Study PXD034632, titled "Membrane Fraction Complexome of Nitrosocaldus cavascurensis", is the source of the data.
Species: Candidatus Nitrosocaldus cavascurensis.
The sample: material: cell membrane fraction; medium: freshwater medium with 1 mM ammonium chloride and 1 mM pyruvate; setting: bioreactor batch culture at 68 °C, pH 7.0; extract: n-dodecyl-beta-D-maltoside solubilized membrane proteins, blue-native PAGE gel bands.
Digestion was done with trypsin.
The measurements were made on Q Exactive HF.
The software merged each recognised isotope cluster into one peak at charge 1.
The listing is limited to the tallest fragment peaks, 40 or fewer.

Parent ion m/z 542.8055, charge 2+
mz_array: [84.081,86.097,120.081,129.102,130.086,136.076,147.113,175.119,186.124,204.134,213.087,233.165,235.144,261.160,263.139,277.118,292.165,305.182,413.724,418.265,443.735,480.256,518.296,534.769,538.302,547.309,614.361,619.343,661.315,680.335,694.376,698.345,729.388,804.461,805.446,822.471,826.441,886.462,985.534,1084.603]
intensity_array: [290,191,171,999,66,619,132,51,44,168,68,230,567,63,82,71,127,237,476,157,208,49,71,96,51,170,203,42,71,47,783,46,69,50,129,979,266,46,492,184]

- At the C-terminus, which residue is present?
  Lysine (K)

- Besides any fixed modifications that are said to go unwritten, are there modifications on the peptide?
  Modifications to report: none.

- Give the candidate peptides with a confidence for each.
  VYKFEITGK (0.99)

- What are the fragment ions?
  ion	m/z
y(1)+	147.113
y(2)+	204.134
y(3)+	305.182
y(4)+	418.265
y(5)+	547.309
y(6)+	694.376
y(7)+	822.471
y(8)+	985.534
b(2)+	263.139
b(4)+	538.302
y(1)-H2O+	129.102
y(1)-NH3+	130.086
y(2)-H2O+	186.124
y(7)-H2O+	804.461
y(7)-NH3+	805.446
a(2)+	235.144
p+	1084.603
int. FE	277.118
int. YK	292.165
int. KFEI	518.296
immonium K-NH3	84.081
immonium L/I	86.097
immonium F	120.081
immonium Y	136.076

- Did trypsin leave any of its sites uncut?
  The count is 1, after K3.